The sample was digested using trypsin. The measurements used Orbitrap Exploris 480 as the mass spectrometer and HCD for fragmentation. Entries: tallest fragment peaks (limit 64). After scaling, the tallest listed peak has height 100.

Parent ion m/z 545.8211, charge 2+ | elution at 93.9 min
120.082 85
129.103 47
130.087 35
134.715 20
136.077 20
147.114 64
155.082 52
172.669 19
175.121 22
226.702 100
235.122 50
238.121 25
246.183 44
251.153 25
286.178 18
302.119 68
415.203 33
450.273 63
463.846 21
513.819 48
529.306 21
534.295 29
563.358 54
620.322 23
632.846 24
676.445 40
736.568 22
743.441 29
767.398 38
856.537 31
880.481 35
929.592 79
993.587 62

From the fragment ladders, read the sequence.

Neutral precursor mass: 1089.628 Da, from m/z 545.8211 at charge 2+.

Start at 19.018 (water plus a proton) and follow the y series from the C-terminus:
y1 147.114: +128.096 = K
y2 246.183: +99.069 = V
y4 450.273: +204.090 = a mass that would fit F + G
y5 563.358: +113.085 = L/I
y6 676.445: +113.087 = L/I
y(n) 993.587: +317.142 = a gap (residues unknown)
Final y -> MH+: 97.05 = P

We read the b series from the N-terminus, starting from a proton (1.007):
b2 155.082: +154.075 = a mass that would fit G + P
b3 302.119: +147.037 = M(+15.99)
b4 415.203: +113.084 = L/I

The complement of y 993.587 lies 57.03 from b 155.082: G

Reading, N- to C-terminus: PGM[Oxidation]LLL(204.090 Da)VK (unresolved stretches are given as masses). I and L are not distinguished.

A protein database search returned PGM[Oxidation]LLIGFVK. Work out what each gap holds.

204.090: GF, 204.090 by calculation
Its calculated mass is 1089.626 Da, and the precursor gives 1089.628.

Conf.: near certain, 99%
What each peak is: F immonium 120.082, y9-CH4SO 929.592, b3 302.119, y1 147.114, y4 450.273, y9 993.587, y5 563.358, b2 155.082, y1-H2O 129.103, y2 246.183, y6 676.445, y1-NH3 130.087, b4 415.203, b3-CH4SO 238.121